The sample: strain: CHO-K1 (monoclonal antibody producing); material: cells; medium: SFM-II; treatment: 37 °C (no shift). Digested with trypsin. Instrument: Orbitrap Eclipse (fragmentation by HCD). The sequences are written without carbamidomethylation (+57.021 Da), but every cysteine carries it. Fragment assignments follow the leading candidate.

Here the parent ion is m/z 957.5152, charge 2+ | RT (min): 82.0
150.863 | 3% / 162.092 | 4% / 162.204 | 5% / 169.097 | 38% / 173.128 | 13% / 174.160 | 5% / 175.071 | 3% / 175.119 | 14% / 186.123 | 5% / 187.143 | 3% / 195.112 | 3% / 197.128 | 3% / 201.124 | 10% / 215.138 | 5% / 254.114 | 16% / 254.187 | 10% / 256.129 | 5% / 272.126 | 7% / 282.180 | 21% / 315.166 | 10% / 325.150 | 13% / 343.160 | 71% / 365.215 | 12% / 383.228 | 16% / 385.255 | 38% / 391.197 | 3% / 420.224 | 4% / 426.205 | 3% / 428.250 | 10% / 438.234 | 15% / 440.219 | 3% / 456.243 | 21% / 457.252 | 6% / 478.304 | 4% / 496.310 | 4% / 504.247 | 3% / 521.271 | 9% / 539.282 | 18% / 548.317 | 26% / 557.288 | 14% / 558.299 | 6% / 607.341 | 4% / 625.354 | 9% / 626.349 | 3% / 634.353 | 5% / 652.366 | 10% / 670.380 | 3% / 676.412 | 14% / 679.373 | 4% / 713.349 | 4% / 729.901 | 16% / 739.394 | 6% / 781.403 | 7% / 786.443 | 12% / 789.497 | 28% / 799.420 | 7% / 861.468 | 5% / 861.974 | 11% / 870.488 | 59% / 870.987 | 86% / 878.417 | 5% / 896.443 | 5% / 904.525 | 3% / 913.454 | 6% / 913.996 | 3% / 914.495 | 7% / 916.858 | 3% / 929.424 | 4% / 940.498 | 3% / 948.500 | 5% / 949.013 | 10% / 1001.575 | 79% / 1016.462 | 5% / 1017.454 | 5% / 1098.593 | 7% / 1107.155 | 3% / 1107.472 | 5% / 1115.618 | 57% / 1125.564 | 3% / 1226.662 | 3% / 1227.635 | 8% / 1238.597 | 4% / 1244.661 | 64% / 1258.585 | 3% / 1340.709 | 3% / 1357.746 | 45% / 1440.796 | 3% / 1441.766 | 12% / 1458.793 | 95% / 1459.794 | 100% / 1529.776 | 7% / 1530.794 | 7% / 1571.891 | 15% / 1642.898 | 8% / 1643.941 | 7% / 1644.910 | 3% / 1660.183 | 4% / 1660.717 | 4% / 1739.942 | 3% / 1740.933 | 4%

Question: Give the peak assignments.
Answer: [(1459.794, "y12 13C"), (1458.793, "y12"), (870.987, "y15++ 13C"), (1001.575, "y8"), (343.160, "b4"), (1244.661, "y10"), (870.488, "y15++"), (1115.618, "y9"), (1357.746, "y11"), (385.255, "y3"), (169.097, "int PA"), (789.497, "y6"), (548.317, "y4"), (456.243, "b5"), (282.180, "int PAI"), (539.282, "b6-H2O"), (383.228, "int PAIT"), (729.901, "y12++"), (254.114, "b3-H2O"), (1571.891, "y13"), (438.234, "b5-H2O"), (557.288, "b6"), (175.119, "y1"), (676.412, "y5"), (325.150, "b4-H2O"), (786.443, "y13++"), (1441.766, "y12-NH3"), (861.974, "y15-NH3++"), (949.013, "precursor-NH3++"), (428.250, "a5"), (652.366, "b7-H2O"), (315.166, "a4"), (625.354, "int PAITLE"), (1227.635, "y10-NH3"), (1642.898, "y14"), (1098.593, "y9-NH3"), (914.495, "y16++ 13C"), (799.420, "b8"), (781.403, "b8-H2O"), (272.126, "b3"), (1529.776, "b14"), (913.454, "b9"), (256.129, "int SPA"), (896.443, "b9-NH3"), (215.138, "int IT"), (861.468, "b16-H2O++"), (496.310, "int PAITL"), (679.373, "y11++"), (670.380, "b7"), (1440.796, "y12-H2O"), (913.996, "y16++"), (904.525, "y7"), (1340.709, "y11-NH3"), (187.143, "int IT-CO"), (1226.662, "y10-H2O"), (175.071, "b2"), (197.128, "int IT-H2O")]

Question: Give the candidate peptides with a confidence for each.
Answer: SSPAITLENPDIKYPLR
Match confidence: 99%

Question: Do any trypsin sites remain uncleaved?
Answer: Uncut after K13; total 1.

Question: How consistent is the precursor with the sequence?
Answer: The calculated value is m/z 957.5202, and the resulting error is -5.2 ppm.

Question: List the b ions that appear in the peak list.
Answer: b2, b3, b4, b5, b6, b7, b8, b9 and b14.

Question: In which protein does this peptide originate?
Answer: NADH-cytochrome b5 reductase (H671_2g7251, A0A061IGK9), residues 64 to 80 (not unique: other genes encoding it, 1).